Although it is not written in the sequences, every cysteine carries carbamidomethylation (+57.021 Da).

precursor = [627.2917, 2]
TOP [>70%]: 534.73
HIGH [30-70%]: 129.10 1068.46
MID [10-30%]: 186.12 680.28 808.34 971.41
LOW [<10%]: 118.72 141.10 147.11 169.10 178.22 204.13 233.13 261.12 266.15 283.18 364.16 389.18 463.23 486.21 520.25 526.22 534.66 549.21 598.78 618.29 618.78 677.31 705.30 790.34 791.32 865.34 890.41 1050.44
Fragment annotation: 147.11 y1 +K, 204.13 y2 +G, 364.16 y3 +C, 463.23 y4 +V, 520.25 y5 +G, 680.28 y6 +C, 808.34 y7 +Q, 971.41 y8 +Y, 486.21 y8²⁺, 1068.46 y9 +P, 534.73 y9²⁺, 598.78 y10²⁺ +K, 186.12 b2 +GK, 283.18 b3 +P, 890.41 b8, 129.10 y1-H2O, 791.32 y7-NH3, 526.22 y9-NH3²⁺, 169.10 b2-NH3, 266.15 b3-NH3, 618.29 precursor-H2O²⁺, 618.78 precursor-NH3²⁺, 233.13 internal PY-CO, 261.12 internal PY, 389.18 internal PYQ, 549.21 internal PYQC, 705.30 internal PYQCGV
Assignment: GKPYQCGVCGK
P(correct): 0.99
Other contenders: none
Modified residues: only the fixed ones
Cleavages seen: 10 of 10
Order taken from the database: none

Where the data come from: Sample details: run type: standard; material: synthetic tryptic peptide pool. Acquisition: HCD on Orbitrap Fusion ETD. These are synthetic peptides, not a digest.